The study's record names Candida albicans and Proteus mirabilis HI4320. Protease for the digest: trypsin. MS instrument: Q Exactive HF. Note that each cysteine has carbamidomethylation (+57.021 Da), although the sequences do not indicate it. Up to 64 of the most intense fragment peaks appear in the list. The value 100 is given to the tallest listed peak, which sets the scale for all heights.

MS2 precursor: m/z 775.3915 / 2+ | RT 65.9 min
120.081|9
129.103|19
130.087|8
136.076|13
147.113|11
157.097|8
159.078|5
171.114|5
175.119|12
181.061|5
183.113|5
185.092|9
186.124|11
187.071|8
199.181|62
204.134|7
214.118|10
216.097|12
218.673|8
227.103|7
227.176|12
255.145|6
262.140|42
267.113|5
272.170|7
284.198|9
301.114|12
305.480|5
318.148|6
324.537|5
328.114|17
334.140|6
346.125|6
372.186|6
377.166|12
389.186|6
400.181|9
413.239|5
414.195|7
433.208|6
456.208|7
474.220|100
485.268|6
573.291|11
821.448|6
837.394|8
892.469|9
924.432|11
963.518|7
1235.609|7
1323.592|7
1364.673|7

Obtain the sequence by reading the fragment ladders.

For precursor m/z 775.3915 and charge 2+: neutral mass 1548.768 Da.

y ladder from the C-terminus, baseline water + proton = 19.018:
y1 147.113: +128.095 = K
y2 262.140: +115.027 = D
y3 377.166: +115.026 = D
y4 474.220: +97.054 = P
y5 573.291: +99.071 = V
y7 837.394: +264.103 = a gap that fits T + Y (order open)
y8 924.432: +87.038 = S
From the last y ion up to MH+: 625.34 = an open gap

b ladder as read from the N-terminus, with a proton (1.007) as the base:
b2 227.176: +226.169 = perhaps L/I + L/I
b3 284.198: +57.022 = G
b4 413.239: +129.041 = E

Across the two ladders, b 413.239 to the complement of y 924.432: 213.11 = a gap that fits G + R, or N + V (order open)

These steps get as far as <gap 226.169>GE<gap 213.11>S<gap 264.103>VPDDK, leaving the gaps open.

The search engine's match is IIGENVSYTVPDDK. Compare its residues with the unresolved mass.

226.169 Da is II, whose residues add up to 226.168.
213.11 Da is NV, whose residues add up to 213.111.
264.103 Da is YT, whose residues add up to 264.111.
The whole peptide comes to 1548.767 Da, against 1548.768 measured.

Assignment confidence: 99%
Identified fragments: y1 at 147.113; y2 at 262.140; y3 at 377.166; y4 at 474.220; y5 at 573.291; y7 at 837.394; y8 at 924.432; b2 at 227.176; b3 at 284.198; b4 at 413.239; y1-H2O at 129.103; y1-NH3 at 130.087; y4-H2O at 456.208; a2 at 199.181; int. GE-CO at 159.078; int. IG at 171.114; int. NV-CO at 186.124; int. GE at 187.071; int. NV at 214.118; int. GEN at 301.114; int. PDD at 328.114; int. GENV at 400.181; int. IGEN at 414.195; immonium Y at 136.076